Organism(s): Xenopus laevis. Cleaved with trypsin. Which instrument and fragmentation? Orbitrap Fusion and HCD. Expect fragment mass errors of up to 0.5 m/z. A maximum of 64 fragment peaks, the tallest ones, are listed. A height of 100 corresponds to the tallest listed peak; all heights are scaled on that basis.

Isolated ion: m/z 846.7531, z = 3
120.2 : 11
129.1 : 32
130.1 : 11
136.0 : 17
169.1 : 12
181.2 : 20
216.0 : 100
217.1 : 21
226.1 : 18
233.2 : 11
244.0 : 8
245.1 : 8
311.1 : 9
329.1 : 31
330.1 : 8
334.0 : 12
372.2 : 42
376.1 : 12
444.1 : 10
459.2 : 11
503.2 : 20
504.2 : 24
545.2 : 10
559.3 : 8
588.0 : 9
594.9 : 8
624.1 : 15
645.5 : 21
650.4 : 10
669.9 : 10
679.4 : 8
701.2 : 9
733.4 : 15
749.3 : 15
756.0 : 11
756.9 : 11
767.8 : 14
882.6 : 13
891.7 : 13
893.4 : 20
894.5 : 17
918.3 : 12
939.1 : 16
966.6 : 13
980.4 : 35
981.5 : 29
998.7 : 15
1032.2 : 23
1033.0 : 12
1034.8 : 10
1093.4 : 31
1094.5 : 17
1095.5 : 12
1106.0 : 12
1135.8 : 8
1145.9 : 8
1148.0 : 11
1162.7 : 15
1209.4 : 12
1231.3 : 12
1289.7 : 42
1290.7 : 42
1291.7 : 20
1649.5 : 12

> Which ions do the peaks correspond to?
129.1 is y1-H2O | 216.0 is b2 | 311.1 is b3-H2O | 329.1 is b3 | 372.2 is y3 | 459.2 is b4-NH3 | 503.2 is y4 | 645.5 is y12(2+) | 749.3 is y6 | 767.8 is y14(2+) | 882.6 is y16(2+) | 893.4 is y8 | 939.1 is y17(2+) | 980.4 is y9 | 1032.2 is y19(2+) | 1093.4 is y10 | 1094.5 is y10 M+1 | 1106.0 is y20(2+) | 1289.7 is y12 | 1290.7 is y12 M+1

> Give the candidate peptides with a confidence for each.
1. SQLFDALDDDEPVLSSGVFMPKK 0.99

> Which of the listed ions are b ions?
b2 and b3.

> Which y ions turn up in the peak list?
y3, y4, y6, y8, y9, y10, y12, y14, y16, y17, y19 and y20.